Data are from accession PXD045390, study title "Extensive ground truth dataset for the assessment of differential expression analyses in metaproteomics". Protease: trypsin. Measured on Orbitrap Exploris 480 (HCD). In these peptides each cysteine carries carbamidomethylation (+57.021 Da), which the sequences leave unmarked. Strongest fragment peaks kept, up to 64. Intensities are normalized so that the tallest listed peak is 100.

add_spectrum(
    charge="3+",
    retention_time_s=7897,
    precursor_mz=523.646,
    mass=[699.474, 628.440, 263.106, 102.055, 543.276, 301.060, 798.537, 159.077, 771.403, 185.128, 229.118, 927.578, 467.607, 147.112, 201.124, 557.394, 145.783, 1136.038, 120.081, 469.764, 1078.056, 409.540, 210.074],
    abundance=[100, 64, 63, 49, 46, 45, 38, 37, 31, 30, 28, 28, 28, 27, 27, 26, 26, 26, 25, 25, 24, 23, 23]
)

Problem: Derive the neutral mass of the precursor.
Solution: From (m/z − 1.00728) × 3 we get 1567.916 Da.

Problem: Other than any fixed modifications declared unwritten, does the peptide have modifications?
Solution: No, none.

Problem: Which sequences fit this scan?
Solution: SALAEAVEVAALAILK
How sure: 99%
Other possibilities: nothing close

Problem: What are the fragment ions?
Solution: E immonium at 102.055, y1 at 147.112, b2 at 159.077, int AL at 185.128, int VE-CO at 201.124, int VE at 229.118, b6 at 543.276, y5 at 557.394, y6 at 628.440, y7 at 699.474, b8 at 771.403, y8 at 798.537, y9 at 927.578

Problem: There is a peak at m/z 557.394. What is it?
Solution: m/z 557.394 = y5; the last 5 residues (LAILK), charge 1+.